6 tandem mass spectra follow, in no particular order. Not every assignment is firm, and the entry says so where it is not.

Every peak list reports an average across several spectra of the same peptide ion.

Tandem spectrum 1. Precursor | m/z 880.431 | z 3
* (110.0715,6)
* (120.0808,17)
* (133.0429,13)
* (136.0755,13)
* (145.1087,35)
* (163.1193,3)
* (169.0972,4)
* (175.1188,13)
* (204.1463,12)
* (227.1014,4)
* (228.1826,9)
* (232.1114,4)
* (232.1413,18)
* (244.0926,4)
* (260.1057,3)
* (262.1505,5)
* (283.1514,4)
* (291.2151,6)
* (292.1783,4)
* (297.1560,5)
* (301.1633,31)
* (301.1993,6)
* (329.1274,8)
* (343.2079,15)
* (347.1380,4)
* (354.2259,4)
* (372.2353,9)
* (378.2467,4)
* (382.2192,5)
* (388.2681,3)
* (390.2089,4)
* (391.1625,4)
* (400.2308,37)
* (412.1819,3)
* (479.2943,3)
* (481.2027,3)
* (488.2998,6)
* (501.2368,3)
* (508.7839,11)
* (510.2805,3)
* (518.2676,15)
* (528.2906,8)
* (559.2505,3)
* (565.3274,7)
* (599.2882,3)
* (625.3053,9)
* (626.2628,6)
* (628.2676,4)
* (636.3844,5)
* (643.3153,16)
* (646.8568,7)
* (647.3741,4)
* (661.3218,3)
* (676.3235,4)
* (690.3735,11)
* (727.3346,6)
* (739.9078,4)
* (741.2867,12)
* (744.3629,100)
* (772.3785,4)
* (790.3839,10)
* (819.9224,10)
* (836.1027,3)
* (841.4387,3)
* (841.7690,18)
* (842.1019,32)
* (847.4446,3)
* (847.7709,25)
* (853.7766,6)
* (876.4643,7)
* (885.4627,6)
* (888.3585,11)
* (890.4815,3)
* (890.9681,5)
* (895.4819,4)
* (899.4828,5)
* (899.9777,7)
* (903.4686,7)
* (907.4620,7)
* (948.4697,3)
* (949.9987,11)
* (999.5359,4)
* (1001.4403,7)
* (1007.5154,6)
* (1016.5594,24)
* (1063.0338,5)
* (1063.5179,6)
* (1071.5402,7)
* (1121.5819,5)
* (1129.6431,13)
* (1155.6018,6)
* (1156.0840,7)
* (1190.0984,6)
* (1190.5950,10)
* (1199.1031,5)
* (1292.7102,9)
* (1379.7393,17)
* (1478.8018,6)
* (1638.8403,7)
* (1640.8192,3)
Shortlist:
* (itraq4)-SS(ph)VQDFIC(cam)VSYLK(itraq4)PEQQSR, high
Share of listed intensity explained: 70% | Source protein: Ras and Rab interactor 3 (Rin3, P59729) | Stretches of unproven order: S2-V3, P14-E15
Assignments: y1 +R (175.1188); y2 +S (262.1505); y3 +Q (390.2089); y4 +Q (518.2676); y6 +PE (744.3629); y7 +K(itraq4) (1016.5594); y7^2+ (508.7839); y8 +L (1129.6431); y8^2+ (565.3274); y9 +Y (1292.7102); y9^2+ (646.8568); y10 +S (1379.7393); y10^2+ (690.3735); y11 +V (1478.8018); y11^2+ (739.9078); y12 +C(cam) (1638.8403); y12^2+ (819.9224); y13^2+ +I (876.4643); y14^2+ +F (949.9987); y15^2+ +D (1007.5154); y16^2+ +Q (1071.5402); b1 +(itraq4)-S (232.1413); b4 +S(ph)VQ (626.2628); b5 +D (741.2867); b6 +F (888.3585); b7 +I (1001.4403); b13^2+ (948.4697); y4-NH3 (501.2368); y6-NH3 (727.3346); y7-NH3 (999.5359); y16-NH3^2+ (1063.0338); b2-H3PO4 (301.1633); b3-H3PO4 (400.2308); b4-H3PO4 (528.2906); b5-H3PO4 (643.3153); b6-H3PO4 (790.3839); b7-H3PO4 (903.4686); b13-H3PO4^2+ (899.4828); a1 (204.1463); precursor-H3PO4^3+ (847.7709); PE internal (227.1014); C(cam)V-CO internal (232.1114); QD internal (244.0926); C(cam)V internal (260.1057); C(cam)VS-H2O internal (329.1274); C(cam)VS internal (347.1380); QDF internal (391.1625); SYLK(itraq4) internal (636.3844); imm F (120.0808); imm C(cam) (133.0429); imm Y (136.0755); cleaved tag (145.1087); b13-H3PO4^2+ 13C (899.9777); y16-NH3^2+ 13C (1063.5179)

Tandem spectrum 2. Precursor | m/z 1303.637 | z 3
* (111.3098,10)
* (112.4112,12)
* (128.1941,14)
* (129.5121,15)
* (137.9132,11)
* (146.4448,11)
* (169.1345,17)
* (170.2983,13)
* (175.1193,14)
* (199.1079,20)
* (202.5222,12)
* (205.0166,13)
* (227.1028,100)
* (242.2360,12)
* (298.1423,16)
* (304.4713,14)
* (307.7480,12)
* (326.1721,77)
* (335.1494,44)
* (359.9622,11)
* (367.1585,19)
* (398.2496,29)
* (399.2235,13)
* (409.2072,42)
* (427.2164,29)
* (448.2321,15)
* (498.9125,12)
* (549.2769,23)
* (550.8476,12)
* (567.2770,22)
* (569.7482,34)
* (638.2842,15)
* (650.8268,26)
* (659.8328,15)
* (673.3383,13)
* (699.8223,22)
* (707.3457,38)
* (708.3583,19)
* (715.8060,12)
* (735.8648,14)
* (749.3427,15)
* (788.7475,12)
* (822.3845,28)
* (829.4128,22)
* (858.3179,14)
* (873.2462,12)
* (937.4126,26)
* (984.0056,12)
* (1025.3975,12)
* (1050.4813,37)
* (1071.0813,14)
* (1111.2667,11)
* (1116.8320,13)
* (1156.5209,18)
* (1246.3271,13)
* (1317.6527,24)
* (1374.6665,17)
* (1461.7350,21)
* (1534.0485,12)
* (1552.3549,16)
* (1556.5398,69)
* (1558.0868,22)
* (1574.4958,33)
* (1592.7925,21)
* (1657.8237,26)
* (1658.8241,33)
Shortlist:
* (itraq4)-LAS(ph)PSGSTSSGLEVVAPEVTSAPVSGPGILDDSATIC(cam)R, medium
Assignments: y1 +R (175.1193); y2 +C(cam) (335.1494); y3 +I (448.2321); y4 +T (549.2769); y6 +SA (707.3457); y7 +D (822.3845); y8 +D (937.4126); y9 +L (1050.4813); y12 +PGI (1317.6527); y13 +G (1374.6665); y14 +S (1461.7350); y16 +PV (1657.8237); y16^2+ (829.4128); y34^2+ (1658.8241); b11 (1156.5209); y12-NH3^2+ (650.8268); b3-H3PO4 (398.2496); APE internal (298.1423); PEV internal (326.1721); GLEV internal (399.2235); PEVT internal (427.2164); y6 13C (708.3583)

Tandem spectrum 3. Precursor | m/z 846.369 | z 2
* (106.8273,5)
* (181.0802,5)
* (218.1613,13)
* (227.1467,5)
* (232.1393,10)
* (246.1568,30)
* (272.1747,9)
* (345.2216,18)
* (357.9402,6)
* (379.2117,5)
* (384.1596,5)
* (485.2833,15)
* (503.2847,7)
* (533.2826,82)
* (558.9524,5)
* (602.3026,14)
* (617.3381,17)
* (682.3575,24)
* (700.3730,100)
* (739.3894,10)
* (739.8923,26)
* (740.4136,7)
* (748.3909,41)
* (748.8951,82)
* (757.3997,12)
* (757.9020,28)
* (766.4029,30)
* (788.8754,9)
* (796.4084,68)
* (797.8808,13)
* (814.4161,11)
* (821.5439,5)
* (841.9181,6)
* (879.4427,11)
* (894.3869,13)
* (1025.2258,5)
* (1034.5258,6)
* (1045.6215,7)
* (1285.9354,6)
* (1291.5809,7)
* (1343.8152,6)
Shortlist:
* (itraq4)-TVGTNT(ph)PPS(ph)PGFGR, high
Share of listed intensity explained: 50% | Source protein: Tensin-1 (Tns1, E9Q0S6) | Stretches of unproven order: G3-T4, P7-S9, P10-G11, G13-R14
Assignments: y2 +GR (232.1393); y3 +F (379.2117); y5 +PG (533.2826); y8 +PPS(ph) (894.3869); b1 +(itraq4)-T (246.1568); b2 +V (345.2216); b4 +GT (503.2847); b5 +N (617.3381); y6-H3PO4 (602.3026); y8-H3PO4 (796.4084); b4-H2O (485.2833); b6-H3PO4 (700.3730); a1 (218.1613)

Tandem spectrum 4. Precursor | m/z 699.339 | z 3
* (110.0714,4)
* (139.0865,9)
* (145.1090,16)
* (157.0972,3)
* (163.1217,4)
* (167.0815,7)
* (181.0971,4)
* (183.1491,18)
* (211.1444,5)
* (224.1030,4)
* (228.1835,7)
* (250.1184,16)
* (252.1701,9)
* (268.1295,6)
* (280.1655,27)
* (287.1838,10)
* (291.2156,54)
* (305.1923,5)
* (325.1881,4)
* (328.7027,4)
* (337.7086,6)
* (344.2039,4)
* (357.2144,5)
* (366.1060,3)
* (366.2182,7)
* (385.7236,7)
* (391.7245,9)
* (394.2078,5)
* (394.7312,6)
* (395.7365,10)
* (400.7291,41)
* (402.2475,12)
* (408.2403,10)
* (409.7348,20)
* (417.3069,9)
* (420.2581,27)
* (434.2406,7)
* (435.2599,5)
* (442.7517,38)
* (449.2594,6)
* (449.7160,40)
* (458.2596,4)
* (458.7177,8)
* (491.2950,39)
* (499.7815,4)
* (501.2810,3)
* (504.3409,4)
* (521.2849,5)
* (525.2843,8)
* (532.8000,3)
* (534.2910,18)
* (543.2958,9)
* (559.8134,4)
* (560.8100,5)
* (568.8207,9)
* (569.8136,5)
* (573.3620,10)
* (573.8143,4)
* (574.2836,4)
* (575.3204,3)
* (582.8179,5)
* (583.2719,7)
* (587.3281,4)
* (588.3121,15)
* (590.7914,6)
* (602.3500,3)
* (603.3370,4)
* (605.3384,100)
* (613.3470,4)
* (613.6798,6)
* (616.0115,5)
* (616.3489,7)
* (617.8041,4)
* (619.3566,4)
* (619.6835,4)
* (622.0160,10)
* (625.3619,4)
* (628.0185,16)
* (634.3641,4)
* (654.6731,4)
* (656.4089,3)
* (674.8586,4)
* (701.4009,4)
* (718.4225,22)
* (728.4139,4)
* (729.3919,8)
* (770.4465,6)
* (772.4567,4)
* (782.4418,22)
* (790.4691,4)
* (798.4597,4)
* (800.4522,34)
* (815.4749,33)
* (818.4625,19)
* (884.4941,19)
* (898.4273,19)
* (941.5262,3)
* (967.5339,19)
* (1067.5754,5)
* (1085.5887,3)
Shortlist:
* (itraq4)-K(itraq4)SS(ph)TGSPTS(ph)PINAEK(itraq4), fairly high
* (itraq4)-K(itraq4)S(ph)STGSPTS(ph)PINAEK(itraq4), very low
Share of listed intensity explained: 53% | Source protein: Myosin light chain kinase, smooth muscle (Mylk, Q6PDN3) | Stretches of unproven order: S3-S6, P7-S9
Assignments for the first candidate: y1 +K(itraq4) (291.2156); y2 +E (420.2581); y3 +A (491.2950); y4 +N (605.3384); y5 +I (718.4225); y6 +P (815.4749); y6^2+ (408.2403); y9^2+ +PTS(ph) (590.7914); b1 +(itraq4)-K(itraq4) (417.3069); b2 +S (504.3409); y2-H2O (402.2475); y4-H2O (587.3281); y4-NH3 (588.3121); y5-NH3 (701.4009); y7-H3PO4 (884.4941); y7-H3PO4^2+ (442.7517); b3-H3PO4 (573.3620); b3-H3PO4^2+ (287.1838); b4-H3PO4^2+ (337.7086); b5-H3PO4^2+ (366.2182); b6-H3PO4 (818.4625); b6-H2O (898.4273); b6-H3PO4^2+ (409.7348); b6-H2O^2+ (449.7160); b7-H3PO4^2+ (458.2596); PI-CO internal (183.1491); PI internal (211.1444); PIN internal (325.1881); PTS(ph) internal (366.1060); cleaved tag (145.1090)

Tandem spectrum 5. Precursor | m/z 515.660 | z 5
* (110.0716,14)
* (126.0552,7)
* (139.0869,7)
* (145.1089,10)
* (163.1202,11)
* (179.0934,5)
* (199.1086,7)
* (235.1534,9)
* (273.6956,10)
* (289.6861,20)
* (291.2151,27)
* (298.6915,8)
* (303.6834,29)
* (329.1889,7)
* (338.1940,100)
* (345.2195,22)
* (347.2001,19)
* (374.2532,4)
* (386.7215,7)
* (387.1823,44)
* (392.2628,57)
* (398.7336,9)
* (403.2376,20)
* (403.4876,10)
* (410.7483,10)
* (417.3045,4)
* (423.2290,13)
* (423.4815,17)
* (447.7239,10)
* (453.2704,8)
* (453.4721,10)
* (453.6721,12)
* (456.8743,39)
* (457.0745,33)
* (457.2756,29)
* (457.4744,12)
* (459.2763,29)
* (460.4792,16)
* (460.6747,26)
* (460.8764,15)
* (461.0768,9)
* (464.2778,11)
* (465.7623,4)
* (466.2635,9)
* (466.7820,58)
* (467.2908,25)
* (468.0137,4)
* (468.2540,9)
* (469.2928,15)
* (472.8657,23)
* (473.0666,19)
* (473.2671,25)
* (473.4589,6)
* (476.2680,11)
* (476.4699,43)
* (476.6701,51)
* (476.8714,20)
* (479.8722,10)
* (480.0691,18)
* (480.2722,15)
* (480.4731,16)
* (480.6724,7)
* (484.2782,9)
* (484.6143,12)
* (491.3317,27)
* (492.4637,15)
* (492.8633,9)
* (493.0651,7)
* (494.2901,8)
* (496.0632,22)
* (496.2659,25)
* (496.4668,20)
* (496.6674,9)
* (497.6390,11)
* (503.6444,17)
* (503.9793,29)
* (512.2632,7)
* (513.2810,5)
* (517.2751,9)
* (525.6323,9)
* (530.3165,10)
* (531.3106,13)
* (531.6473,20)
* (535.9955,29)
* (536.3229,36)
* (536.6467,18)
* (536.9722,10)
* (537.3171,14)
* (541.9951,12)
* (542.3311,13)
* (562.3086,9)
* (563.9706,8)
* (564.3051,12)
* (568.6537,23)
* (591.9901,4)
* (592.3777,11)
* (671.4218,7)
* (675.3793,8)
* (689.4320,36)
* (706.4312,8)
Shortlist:
* (itraq4)-RVS(ph)HS(ph)PPPK(itraq4)QRS(ph)PTVTK(itraq4), high
Share of listed intensity explained: 24% | Source protein: Serine/arginine repetitive matrix protein 1 (Srrm1, Q52KI8) | Stretches of unproven order: R1-S5, P6-S12
Assignments: y1 +K(itraq4) (291.2151); y2 +T (392.2628); y3 +V (491.3317); y4 +T (592.3777); y5 +P (689.4320); y5^2+ (345.2195); y12^3+ (568.6537); y2-H2O (374.2532); y5-H2O (671.4218); y10-H3PO4^2+ (706.4312); b3-H3PO4^2+ (235.1534); b4-H3PO4^2+ (303.6834); b5-H3PO4^2+ (387.1823); precursor-H3PO4^5+ (496.0632); imm H (110.0716); cleaved tag (145.1089); precursor-H3PO4^5+ 13C (496.2659); precursor-H3PO4^5+ 13C2 (496.4668); precursor-H3PO4^5+ 13C3 (496.6674)

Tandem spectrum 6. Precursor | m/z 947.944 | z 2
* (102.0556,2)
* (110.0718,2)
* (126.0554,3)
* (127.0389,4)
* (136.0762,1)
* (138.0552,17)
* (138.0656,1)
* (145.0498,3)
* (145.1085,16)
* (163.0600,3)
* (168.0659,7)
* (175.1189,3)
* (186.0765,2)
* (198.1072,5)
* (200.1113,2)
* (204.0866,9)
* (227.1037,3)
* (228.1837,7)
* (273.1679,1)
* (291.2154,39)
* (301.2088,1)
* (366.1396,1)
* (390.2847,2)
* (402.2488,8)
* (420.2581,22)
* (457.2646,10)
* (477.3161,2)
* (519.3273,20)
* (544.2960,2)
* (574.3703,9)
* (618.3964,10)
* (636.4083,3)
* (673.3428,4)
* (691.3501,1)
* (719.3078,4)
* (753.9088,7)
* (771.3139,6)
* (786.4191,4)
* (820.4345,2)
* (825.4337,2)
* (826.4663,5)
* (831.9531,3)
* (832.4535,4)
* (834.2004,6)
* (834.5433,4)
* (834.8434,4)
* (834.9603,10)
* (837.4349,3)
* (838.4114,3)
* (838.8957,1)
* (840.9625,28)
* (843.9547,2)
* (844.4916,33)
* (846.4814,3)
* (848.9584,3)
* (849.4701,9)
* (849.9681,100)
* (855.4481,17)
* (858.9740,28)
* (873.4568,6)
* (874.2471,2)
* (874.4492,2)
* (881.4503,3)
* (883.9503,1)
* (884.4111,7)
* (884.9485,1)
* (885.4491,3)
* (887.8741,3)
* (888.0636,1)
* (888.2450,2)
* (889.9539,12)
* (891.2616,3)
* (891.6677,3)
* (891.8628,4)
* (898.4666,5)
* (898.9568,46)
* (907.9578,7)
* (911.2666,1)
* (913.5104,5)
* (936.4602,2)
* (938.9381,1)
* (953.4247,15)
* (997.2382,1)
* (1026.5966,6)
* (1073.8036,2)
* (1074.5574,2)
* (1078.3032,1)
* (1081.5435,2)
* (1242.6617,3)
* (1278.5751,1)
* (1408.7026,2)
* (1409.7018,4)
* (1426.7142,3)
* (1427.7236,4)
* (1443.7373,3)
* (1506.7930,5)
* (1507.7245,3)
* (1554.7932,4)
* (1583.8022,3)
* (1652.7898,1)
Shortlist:
* (itraq4)-RSS(ph)SELS(ph)PEVVEK(itraq4), low
* (itraq4)-RS(ph)SSELS(ph)PEVVEK(itraq4), very low
Source protein: Serine/arginine repetitive matrix protein 2 (Srrm2, Q8BTI8)
Assignments for the first candidate: y1 +K(itraq4) (291.2154); y2 +E (420.2581); y3 +V (519.3273); y4 +V (618.3964); y6 +PE (844.4916); b1 +(itraq4)-R (301.2088); b5 (771.3139); y2-H2O (402.2488); y7-H3PO4 (913.5104); y8-H3PO4 (1026.5966); y10-H3PO4 (1242.6617); b3-H3PO4 (457.2646); b4-H3PO4 (544.2960); b5-H3PO4 (673.3428); b6-H3PO4 (786.4191); b7-H3PO4 (953.4247); precursor-H3PO4^2+ (898.9568); precursor-H2O^2+ (938.9381); imm E (102.0556); cleaved tag (145.1085)

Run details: Derived from Mus musculus. The peptide ions were fragmented by HCD.